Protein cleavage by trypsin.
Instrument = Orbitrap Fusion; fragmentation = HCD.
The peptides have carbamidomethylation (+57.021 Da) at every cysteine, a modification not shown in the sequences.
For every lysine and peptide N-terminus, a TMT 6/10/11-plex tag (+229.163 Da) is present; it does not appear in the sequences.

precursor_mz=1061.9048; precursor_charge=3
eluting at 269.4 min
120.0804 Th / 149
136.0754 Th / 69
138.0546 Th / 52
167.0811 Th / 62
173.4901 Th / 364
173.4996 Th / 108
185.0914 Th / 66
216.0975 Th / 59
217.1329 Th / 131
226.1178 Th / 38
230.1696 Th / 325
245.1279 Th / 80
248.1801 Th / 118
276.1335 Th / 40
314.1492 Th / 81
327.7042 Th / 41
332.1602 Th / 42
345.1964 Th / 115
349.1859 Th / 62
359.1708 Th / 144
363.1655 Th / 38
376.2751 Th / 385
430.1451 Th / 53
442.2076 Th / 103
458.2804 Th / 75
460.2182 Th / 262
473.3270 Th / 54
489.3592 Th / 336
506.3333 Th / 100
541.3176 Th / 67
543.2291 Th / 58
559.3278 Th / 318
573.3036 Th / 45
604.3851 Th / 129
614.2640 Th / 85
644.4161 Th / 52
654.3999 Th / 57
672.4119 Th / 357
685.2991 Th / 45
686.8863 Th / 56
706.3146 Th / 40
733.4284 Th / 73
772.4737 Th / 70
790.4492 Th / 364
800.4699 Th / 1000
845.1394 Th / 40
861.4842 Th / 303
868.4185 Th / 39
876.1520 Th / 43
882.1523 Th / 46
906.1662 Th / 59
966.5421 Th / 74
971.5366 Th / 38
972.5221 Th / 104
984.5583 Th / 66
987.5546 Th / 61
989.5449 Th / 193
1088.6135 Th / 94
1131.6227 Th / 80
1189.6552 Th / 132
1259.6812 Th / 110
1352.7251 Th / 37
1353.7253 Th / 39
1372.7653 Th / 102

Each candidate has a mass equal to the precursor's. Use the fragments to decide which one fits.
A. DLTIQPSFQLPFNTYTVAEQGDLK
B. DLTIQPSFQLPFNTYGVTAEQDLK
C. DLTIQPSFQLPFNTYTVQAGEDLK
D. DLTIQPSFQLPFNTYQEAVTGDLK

DLTIQPSFQLPFNTYTVQAGEDLK (C). Matched b and y ions per candidate: 16 for A, 15 for B, 19 for C and 14 for D.

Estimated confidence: 99%
Peak labels: 376.2751 = y1, 489.3592 = y2, 604.3851 = y3, 733.4284 = y4, 790.4492 = y5, 861.4842 = y6, 989.5449 = y7, 1088.6135 = y8, 1189.6552 = y9, 1352.7251 = y10, 345.1964 = b1, 458.2804 = b2, 559.3278 = b3, 672.4119 = b4, 800.4699 = b5, 984.5583 = b7, 1131.6227 = b8, 1259.6812 = b9, 1372.7653 = b10, 971.5366 = y7-H2O, 972.5221 = y7-NH3, 541.3176 = b3-H2O, 654.3999 = b4-H2O, 966.5421 = b7-H2O, 644.4161 = a4, 772.4737 = a5, 167.0811 = PS-H2O internal, 185.0914 = PS internal, 216.0975 = NT internal, 217.1329 = PF-CO internal, 226.1178 = QP internal, 245.1279 = PF internal, 276.1335 = FQ internal, 314.1492 = PSF-H2O internal, 332.1602 = PSF internal, 359.1708 = PFN internal, 363.1655 = SFQ internal, 460.2182 = QPSF internal, 573.3036 = PSFQL internal, 120.0804 = Imm-F, 136.0754 = Imm-Y, 230.1696 = cleaved tag, 1353.7253 = y10 13C